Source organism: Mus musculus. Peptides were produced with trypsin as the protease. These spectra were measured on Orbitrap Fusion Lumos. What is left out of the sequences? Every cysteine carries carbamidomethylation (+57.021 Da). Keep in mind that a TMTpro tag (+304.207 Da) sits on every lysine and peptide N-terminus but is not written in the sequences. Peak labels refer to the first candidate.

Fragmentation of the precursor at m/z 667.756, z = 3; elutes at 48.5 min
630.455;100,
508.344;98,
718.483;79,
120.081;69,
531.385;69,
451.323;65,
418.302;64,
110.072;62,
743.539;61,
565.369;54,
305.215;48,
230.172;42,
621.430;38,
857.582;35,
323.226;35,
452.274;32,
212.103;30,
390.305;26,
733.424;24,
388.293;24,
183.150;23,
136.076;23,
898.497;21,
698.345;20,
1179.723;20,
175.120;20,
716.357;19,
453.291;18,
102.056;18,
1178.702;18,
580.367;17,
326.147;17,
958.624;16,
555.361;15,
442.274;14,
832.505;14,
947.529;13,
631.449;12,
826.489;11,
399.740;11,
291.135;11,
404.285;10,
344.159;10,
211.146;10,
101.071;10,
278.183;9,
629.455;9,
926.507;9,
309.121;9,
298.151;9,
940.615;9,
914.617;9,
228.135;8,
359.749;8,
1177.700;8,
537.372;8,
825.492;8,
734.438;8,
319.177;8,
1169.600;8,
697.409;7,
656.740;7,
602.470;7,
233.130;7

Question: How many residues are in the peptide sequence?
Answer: 13 residues.

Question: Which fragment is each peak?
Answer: y1 451.323, y2 508.344, y3 621.430, y4 718.483, y4^2 359.749, b1 418.302, b2 531.385, b3 630.455, b4 743.539, b5 857.582, b6 958.624, b6-18 940.615, a1 390.305, internal-PL-28 183.150, internal-PL 211.146, internal-PN 212.103, internal-LN 228.135, internal-PNN 326.147, intact tag 305.215

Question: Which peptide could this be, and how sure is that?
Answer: ILVLNTPNNPLGK, almost certain, 99%

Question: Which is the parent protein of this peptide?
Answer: Kynurenine--oxoglutarate transaminase 1 (Kyat1, Q8BTY1), residues 177 to 189.